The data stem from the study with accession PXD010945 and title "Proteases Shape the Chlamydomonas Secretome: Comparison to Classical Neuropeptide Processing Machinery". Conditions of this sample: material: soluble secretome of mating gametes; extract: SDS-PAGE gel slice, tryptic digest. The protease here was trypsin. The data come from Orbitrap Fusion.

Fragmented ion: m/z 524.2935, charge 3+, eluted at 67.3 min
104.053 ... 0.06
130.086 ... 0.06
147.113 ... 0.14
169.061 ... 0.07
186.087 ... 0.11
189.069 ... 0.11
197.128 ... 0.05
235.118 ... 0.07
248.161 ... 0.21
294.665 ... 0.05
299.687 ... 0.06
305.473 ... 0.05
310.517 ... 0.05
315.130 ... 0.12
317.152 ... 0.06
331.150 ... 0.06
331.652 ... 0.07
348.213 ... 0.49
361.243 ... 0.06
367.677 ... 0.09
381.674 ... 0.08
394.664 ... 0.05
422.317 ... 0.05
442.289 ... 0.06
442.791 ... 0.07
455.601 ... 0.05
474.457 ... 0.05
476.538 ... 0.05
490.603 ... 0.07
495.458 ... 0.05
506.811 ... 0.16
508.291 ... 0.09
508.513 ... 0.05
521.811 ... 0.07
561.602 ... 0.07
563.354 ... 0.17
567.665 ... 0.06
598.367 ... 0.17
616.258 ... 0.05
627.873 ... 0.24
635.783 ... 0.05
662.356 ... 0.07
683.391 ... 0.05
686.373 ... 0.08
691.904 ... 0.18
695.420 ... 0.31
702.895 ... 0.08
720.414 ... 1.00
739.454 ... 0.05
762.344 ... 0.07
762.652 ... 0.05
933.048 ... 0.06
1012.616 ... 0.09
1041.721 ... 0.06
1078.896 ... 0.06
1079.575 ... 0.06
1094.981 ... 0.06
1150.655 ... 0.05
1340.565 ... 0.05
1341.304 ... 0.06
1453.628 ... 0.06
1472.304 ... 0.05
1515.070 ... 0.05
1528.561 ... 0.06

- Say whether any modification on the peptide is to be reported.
  Nope.

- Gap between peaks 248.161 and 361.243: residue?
  The distance between the peaks is 113.082, which fits the residue mass of leucine or isoleucine (L/I), 113.084.

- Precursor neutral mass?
  1569.859 Da, where the mass equals 3 times (m/z − 1.00728).

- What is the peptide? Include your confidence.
  MGQEIEVRPGIITK, secure

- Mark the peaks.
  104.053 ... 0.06 immonium M
130.086 ... 0.06 y1-NH3
147.113 ... 0.14 y1
169.061 ... 0.07 none
186.087 ... 0.11 internal-GQ
189.069 ... 0.11 b2
197.128 ... 0.05 none
235.118 ... 0.07 none
248.161 ... 0.21 y2
294.665 ... 0.05 none
299.687 ... 0.06 none
305.473 ... 0.05 none
310.517 ... 0.05 none
315.130 ... 0.12 internal-GQE
317.152 ... 0.06 none
331.150 ... 0.06 none
331.652 ... 0.07 none
348.213 ... 0.49 none
361.243 ... 0.06 y3
367.677 ... 0.09 none
381.674 ... 0.08 none
394.664 ... 0.05 none
422.317 ... 0.05 none
442.289 ... 0.06 y8 2+
442.791 ... 0.07 none
455.601 ... 0.05 none
474.457 ... 0.05 none
476.538 ... 0.05 none
490.603 ... 0.07 none
495.458 ... 0.05 none
506.811 ... 0.16 y9 2+
508.291 ... 0.09 none
508.513 ... 0.05 none
521.811 ... 0.07 none
561.602 ... 0.07 none
563.354 ... 0.17 y10 2+
567.665 ... 0.06 none
598.367 ... 0.17 none
616.258 ... 0.05 none
627.873 ... 0.24 y11 2+
635.783 ... 0.05 none
662.356 ... 0.07 b12 2+
683.391 ... 0.05 y12-NH3 2+
686.373 ... 0.08 none
691.904 ... 0.18 y12 2+
695.420 ... 0.31 none
702.895 ... 0.08 none
720.414 ... 1.00 y13 2+
739.454 ... 0.05 none
762.344 ... 0.07 none
762.652 ... 0.05 none
933.048 ... 0.06 none
1012.616 ... 0.09 y9
1041.721 ... 0.06 none
1078.896 ... 0.06 none
1079.575 ... 0.06 none
1094.981 ... 0.06 none
1150.655 ... 0.05 none
1340.565 ... 0.05 none
1341.304 ... 0.06 none
1453.628 ... 0.06 none
1472.304 ... 0.05 none
1515.070 ... 0.05 none
1528.561 ... 0.06 none

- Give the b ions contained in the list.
  b2 and b12.